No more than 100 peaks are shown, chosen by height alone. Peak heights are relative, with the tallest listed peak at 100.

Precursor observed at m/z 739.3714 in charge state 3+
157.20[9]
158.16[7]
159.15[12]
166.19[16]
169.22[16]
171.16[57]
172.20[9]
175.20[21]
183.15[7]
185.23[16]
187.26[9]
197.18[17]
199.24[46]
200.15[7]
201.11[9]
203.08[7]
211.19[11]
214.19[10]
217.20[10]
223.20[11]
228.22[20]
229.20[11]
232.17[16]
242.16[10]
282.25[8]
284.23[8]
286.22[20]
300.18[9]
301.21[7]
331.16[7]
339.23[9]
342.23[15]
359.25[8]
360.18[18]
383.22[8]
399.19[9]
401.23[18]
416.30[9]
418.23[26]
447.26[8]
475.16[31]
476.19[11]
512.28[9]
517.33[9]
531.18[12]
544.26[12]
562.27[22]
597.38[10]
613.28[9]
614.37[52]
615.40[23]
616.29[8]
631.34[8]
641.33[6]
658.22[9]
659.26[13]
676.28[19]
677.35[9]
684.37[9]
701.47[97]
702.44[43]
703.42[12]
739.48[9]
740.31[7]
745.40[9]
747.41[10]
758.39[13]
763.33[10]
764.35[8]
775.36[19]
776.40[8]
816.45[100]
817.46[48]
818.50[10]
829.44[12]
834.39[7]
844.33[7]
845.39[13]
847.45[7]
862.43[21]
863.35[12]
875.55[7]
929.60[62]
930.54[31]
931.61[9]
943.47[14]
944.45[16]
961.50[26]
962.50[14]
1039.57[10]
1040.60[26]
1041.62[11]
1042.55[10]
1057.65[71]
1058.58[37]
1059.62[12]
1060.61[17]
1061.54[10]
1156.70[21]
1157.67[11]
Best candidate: VVSPFDDSNVVQIDSPVWGR
Est. probability: 99%
Calculated mass: 2215.0909 Da
Explained intensity: 60%
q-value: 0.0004
Precursor neutral mass: 2215.092 Da
Annotation: y1-H2O at 157.20; Imm-W at 159.15; a2 at 171.16; y1 at 175.20; b2 at 199.24; y2-H2O at 214.19; y2 at 232.17; b3 at 286.22; b4 at 383.22; y3-NH3 at 401.23; y3 at 418.23; y4 at 517.33; y5-NH3 at 597.38; y5 at 614.37; y5 isotope at 615.40; y6 at 701.47; y6 isotope at 702.44; b14^2 at 758.39; y7 at 816.45; y7 isotope at 817.46; b8-H2O at 829.44; y15^2 at 844.33; b8 at 847.45; y8 at 929.60; y8 isotope at 930.54; b9-H2O at 943.47; b9-NH3 at 944.45; b9 at 961.50; b9 isotope at 962.50; y9-H2O at 1039.57; y9-NH3 at 1040.60; y9-NH3 isotope at 1041.62; y9 at 1057.65; y9 isotope at 1058.58; b10 at 1060.61; b10 isotope at 1061.54; y10 at 1156.70; y10 isotope at 1157.67

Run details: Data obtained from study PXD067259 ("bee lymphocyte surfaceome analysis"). Sample: Apis mellifera. Protein cleavage by trypsin. Acquired on Orbitrap Exploris 240 with HCD. Fragment masses are of low resolution, good to about 0.5 m/z.